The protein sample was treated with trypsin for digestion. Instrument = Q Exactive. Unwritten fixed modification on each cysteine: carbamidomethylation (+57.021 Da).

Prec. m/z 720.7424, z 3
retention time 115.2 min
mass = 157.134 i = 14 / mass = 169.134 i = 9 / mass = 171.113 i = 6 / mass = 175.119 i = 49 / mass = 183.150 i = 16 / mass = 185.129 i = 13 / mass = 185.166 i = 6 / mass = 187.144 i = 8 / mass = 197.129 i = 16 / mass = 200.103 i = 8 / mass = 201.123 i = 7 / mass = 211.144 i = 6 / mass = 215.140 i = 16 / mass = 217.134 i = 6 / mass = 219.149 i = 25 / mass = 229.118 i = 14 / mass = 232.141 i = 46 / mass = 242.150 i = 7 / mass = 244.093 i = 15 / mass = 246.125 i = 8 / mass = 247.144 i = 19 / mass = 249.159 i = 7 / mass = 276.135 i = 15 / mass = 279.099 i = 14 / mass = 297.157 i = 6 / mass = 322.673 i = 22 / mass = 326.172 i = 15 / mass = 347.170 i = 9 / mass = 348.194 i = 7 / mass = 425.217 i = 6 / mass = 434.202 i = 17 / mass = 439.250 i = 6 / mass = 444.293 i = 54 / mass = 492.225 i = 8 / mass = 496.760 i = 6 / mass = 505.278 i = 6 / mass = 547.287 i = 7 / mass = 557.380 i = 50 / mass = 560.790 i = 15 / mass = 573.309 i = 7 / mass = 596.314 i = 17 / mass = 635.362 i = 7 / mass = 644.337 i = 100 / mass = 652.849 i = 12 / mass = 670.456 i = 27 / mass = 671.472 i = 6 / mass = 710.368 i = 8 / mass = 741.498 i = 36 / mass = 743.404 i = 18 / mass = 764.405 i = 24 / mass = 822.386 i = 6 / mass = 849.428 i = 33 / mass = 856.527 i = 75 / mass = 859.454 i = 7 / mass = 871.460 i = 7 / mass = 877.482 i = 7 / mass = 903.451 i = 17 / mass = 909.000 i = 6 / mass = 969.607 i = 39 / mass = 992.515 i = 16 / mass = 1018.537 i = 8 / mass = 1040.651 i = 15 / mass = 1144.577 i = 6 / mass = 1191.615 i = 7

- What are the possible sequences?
  KHVAAQEIDQALDALIGLVR, very strong

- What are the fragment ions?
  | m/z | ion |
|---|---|
| 175.119 | y1 |
| 444.293 | y4 |
| 557.380 | y5 |
| 670.456 | y6 |
| 741.498 | y7 |
| 856.527 | y8 |
| 969.607 | y9 |
| 1040.651 | y10 |
| 635.362 | b6 |
| 764.405 | b7 |
| 877.482 | b8 |
| 439.250 | b8^2+ |
| 992.515 | b9 |
| 496.760 | b9^2+ |
| 560.790 | b10^2+ |
| 1191.615 | b11 |
| 596.314 | b11^2+ |
| 652.849 | b12^2+ |
| 710.368 | b13^2+ |
| 644.337 | b12-17^2+ |
| 157.134 | internal-AL-28 |
| 171.113 | internal-VA |
| 185.129 | internal-AL |
| 200.103 | internal-AQ |
| 201.123 | internal-ID-28 |
| 229.118 | internal-ID |
| 242.150 | internal-VAA |
| 244.093 | internal-DQ |

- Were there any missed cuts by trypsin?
  Total missed: 1 (after K1).

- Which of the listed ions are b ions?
  b6, b7, b8, b9, b10, b11, b12 and b13.

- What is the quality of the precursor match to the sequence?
  The theoretical m/z is 720.7427, which gives an error of -0.4 ppm.

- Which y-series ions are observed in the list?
  y1, y4, y5, y6, y7, y8, y9 and y10.